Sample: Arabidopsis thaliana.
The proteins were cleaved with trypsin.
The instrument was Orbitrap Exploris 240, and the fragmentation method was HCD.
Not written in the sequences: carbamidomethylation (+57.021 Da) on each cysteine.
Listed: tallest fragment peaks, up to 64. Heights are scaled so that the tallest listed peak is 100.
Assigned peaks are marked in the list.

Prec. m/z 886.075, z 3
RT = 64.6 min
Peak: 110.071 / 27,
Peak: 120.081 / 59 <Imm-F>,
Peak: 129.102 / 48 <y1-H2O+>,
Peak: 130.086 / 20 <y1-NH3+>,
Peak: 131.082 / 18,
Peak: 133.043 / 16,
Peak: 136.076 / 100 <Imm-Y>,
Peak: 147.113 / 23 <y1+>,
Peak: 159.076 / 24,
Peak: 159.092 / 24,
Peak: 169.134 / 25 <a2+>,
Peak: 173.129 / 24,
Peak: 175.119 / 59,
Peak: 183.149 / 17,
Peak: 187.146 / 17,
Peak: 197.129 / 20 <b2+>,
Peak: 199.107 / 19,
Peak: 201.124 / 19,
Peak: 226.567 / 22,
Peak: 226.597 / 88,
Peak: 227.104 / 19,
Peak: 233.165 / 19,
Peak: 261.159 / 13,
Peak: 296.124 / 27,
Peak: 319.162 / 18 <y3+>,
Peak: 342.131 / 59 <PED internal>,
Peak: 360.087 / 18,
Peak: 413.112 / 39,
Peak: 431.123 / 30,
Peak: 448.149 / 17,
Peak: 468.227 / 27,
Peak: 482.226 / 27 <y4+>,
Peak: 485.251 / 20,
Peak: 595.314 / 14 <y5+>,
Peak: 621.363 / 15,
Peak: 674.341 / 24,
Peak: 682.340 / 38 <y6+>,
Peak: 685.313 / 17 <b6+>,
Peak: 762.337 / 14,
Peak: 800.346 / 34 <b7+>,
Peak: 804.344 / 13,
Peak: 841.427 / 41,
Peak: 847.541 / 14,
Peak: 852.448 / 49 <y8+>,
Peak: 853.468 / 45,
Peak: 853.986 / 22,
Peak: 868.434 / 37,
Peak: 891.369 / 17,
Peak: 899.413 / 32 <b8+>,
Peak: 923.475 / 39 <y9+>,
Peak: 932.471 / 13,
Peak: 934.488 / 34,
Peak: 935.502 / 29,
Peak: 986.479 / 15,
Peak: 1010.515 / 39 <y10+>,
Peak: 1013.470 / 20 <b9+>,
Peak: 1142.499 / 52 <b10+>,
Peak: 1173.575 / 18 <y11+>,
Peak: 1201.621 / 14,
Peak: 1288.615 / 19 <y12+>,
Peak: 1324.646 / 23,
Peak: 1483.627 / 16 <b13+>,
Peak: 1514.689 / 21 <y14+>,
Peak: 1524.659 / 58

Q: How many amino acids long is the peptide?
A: Residue count: 24.

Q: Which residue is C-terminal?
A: Lysine, i.e. K.

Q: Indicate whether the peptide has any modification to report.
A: The answer is no.

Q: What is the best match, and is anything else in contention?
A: VPPDFEDVNEPEDYSAGLSLYGDK
Match confidence: 0.99

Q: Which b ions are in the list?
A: b2, b6, b7, b8, b9, b10 and b13.

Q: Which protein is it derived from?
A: Tagatose-6-phosphate ketose/aldose isomerase, putative (Mog1/PsbP/DUF1795-like photosystem II reaction center PsbP family protein) (At5g27390, A0A1P8BEU1), residues 90 to 113; it is shared, with other genes numbering 3.

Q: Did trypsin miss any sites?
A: There are none.

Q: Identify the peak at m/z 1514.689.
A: The m/z 1514.689 peak is y14+, meaning the last 14 residues (PEDYSAGLSLYGDK), charge 1+.